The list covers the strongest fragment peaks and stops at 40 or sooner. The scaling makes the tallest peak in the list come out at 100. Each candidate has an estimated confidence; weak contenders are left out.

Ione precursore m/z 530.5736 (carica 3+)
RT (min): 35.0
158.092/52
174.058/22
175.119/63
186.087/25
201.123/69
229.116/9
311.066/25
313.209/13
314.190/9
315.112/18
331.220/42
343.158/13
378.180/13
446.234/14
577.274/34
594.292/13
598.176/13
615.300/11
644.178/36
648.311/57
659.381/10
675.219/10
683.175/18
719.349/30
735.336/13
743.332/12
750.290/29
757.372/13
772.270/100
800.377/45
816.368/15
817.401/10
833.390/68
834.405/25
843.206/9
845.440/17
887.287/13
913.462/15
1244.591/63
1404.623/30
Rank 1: NAC[Carbamidomethyl]GPC[Carbamidomethyl]IGQWDRR
Estimated confidence: 99%
PTMs: carbamidomethylation on C3 and carbamidomethylation on C6
Mass error: +0.2 ppm
Share of listed intensity explained: 37%
Bond coverage: 6 of 12
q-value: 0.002
Residues the ladder does not order: N1-A2, P5-I7, G8-D11
Assigned peaks:
a2 158.09
y1 175.12
b2 186.09
y2-H2O 313.21
y2-NH3 314.19
int(C[Carbamidomethyl]GP) 315.11
y2 331.22
y9++ 594.29
y4-NH3 615.30
y6-NH3 800.38
y6 817.40
y7-NH3 913.46
y10 1244.59
y11 1404.62

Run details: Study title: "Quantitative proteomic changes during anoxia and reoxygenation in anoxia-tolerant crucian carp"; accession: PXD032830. Conditions of this sample: organism: Carassius carassius. Protein digestion was performed with trypsin. Source instrument: Q Exactive.